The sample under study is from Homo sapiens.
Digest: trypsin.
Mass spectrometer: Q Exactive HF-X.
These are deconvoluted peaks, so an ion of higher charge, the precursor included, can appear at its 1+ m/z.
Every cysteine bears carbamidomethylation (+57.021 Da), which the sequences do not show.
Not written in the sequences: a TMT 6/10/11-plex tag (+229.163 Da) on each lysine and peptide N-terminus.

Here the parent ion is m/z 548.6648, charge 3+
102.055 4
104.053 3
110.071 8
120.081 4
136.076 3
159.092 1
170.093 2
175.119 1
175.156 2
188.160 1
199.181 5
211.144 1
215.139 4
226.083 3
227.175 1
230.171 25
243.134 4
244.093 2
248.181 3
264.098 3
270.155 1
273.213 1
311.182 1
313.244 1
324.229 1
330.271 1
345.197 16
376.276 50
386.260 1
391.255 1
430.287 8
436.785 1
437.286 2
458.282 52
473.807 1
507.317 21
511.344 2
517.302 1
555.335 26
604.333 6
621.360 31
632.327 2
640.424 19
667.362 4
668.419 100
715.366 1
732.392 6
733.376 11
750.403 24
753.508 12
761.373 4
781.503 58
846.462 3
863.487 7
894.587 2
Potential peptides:
1. DLPLLIENMK	0.99
Mods: only the fixed ones | Molecular formula: C69[13C]8H132N14[15N]2O20S | Monoisotopic mass: 1642.9734 Da | Precursor mass error: -0.5 ppm | Bonds covered: 9 of 9 | Protein match: Anterior gradient protein 3 (AGR3, Q8TD06) | Species: Homo sapiens | Neutral mass: 1642.973 Da
Fragment matches: [(668.42, "b4"), (781.50, "b5"), (458.28, "b2"), (376.28, "y1"), (621.36, "y3"), (555.34, "b3"), (230.17, "tag ion"), (750.40, "y4"), (507.32, "y2"), (640.42, "a4"), (345.20, "b1"), (753.51, "a5"), (733.38, "y4-NH3"), (430.29, "a2"), (863.49, "y5"), (604.33, "y3-NH3"), (732.39, "y4-H2O"), (199.18, "int. LL-CO"), (215.14, "int. IE-CO"), (243.13, "int. IE"), (102.06, "imm. E"), (846.46, "y5-NH3"), (104.05, "imm. M"), (226.08, "int. EN-H2O"), (894.59, "b6"), (244.09, "int. EN"), (227.18, "int. LL"), (311.18, "y3++"), (324.23, "int. LPL"), (211.14, "int. LP")]